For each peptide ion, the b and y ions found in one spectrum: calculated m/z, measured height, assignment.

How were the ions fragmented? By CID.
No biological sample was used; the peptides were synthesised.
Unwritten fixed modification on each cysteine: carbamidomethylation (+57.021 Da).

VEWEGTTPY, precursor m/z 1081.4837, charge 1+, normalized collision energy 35
803.357 -> 10000 [b7]
853.373 -> 1614 [y7]
702.309 -> 1262 [b6]
667.293 -> 1057 [y6]
601.262 -> 532 [b5]
544.240 -> 500 [b4]
538.251 -> 287 [y5]
481.229 -> 254 [y4]
900.410 -> 222 [b8]
380.182 -> 216 [y3]
415.198 -> 170 [b3]
982.415 -> 19 [y8]

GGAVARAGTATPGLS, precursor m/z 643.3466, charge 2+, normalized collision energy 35
913.485 -> 10000 [b11]
590.825 -> 6973 [b14^2+]
373.208 -> 6514 [y4]
812.437 -> 3948 [b10]
474.256 -> 3384 [y5]
534.283 -> 638 [b13^2+]
512.294 -> 534 [b6]
741.400 -> 519 [b9]
583.331 -> 442 [b7]
1001.537 -> 356 [y11]
774.399 -> 327 [y9]
930.500 -> 279 [y10]
703.362 -> 262 [y8]
1067.559 -> 231 [b13]
545.293 -> 217 [y6]
219.134 -> 187 [y2]
356.193 -> 148 [b5]
505.773 -> 129 [b12^2+]
457.246 -> 111 [b11^2+]
285.156 -> 74 [b4]
276.155 -> 60 [y3]
614.836 -> 55 [y14^2+]
550.807 -> 54 [y12^2+]
586.325 -> 50 [y13^2+]
501.272 -> 44 [y11^2+]
1010.538 -> 16 [b12]
186.087 -> 15 [b3]
1100.606 -> 14 [y12]
371.204 -> 11 [b9^2+]
640.353 -> 11 [b8]
406.722 -> 6 [b10^2+]
292.169 -> 5 [b7^2+]
1180.643 -> 5 [b14]
1228.664 -> 2 [y14]
1171.643 -> 2 [y13]

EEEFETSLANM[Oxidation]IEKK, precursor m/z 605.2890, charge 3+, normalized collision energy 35
640.332 -> 10000 [y11^2+]
713.866 -> 7910 [y12^2+]
575.810 -> 4060 [y10^2+]
778.387 -> 2311 [y13^2+]
778.413 -> 2311 [y6]
517.334 -> 1514 [y4]
525.287 -> 752 [y9^2+]
481.771 -> 330 [y8^2+]
259.092 -> 172 [b2]
259.171 -> 172 [y4^2+]
388.135 -> 161 [b3]
425.229 -> 125 [y7^2+]
389.710 -> 117 [y6^2+]
664.246 -> 64 [b5]
664.370 -> 64 [y5]
275.208 -> 58 [y2]
965.410 -> 38 [b8]
535.203 -> 34 [b4]
849.450 -> 27 [y7]
852.326 -> 25 [b7]
332.689 -> 21 [y5^2+]
962.534 -> 14 [y8]
1036.447 -> 10 [b9]
404.250 -> 6 [y3]
1049.566 -> 5 [y9]

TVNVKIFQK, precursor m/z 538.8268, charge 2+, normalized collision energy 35
438.769 -> 10000 [y7^2+]
876.530 -> 5737 [y7]
663.419 -> 3137 [y5]
315.166 -> 1522 [b3]
762.487 -> 1368 [y6]
422.240 -> 1328 [y3]
488.303 -> 1208 [y8^2+]
201.123 -> 1132 [b2]
655.414 -> 1019 [b6]
930.541 -> 941 [b8]
414.235 -> 856 [b4]
802.482 -> 623 [b7]
275.171 -> 365 [y2]
381.747 -> 192 [y6^2+]
465.774 -> 62 [b8^2+]
542.330 -> 52 [b5]
332.213 -> 25 [y5^2+]
535.324 -> 24 [y4]
328.211 -> 23 [b6^2+]
401.745 -> 23 [b7^2+]
975.599 -> 15 [y8]
268.166 -> 4 [y4^2+]

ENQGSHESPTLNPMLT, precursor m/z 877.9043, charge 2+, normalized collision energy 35
818.375 -> 10000 [b15^2+]
869.338 -> 9761 [b8]
1294.566 -> 5420 [b12]
813.383 -> 5410 [y15^2+]
761.833 -> 4084 [b14^2+]
789.417 -> 4006 [y7]
1180.523 -> 3799 [b11]
461.243 -> 3391 [y4]
575.286 -> 2646 [y5]
696.313 -> 2544 [b13^2+]
756.362 -> 1301 [y14^2+]
688.370 -> 915 [y6]
653.264 -> 911 [b6]
516.205 -> 814 [b5]
663.822 -> 812 [y12^2+]
620.306 -> 793 [y11^2+]
782.306 -> 780 [b7]
429.173 -> 776 [b4]
1067.439 -> 759 [b10]
966.391 -> 687 [b9]
647.787 -> 667 [b12^2+]
692.332 -> 590 [y13^2+]
973.502 -> 584 [y9]
1239.604 -> 583 [y11]
590.765 -> 579 [b11^2+]
886.470 -> 567 [y8]
1102.545 -> 459 [y10]
1383.657 -> 432 [y13]
1522.659 -> 381 [b14]
372.151 -> 330 [b3]
534.223 -> 280 [b10^2+]
435.173 -> 230 [b8^2+]
1326.636 -> 219 [y12]
1511.716 -> 184 [y14]
1391.619 -> 139 [b13]
364.190 -> 75 [y3]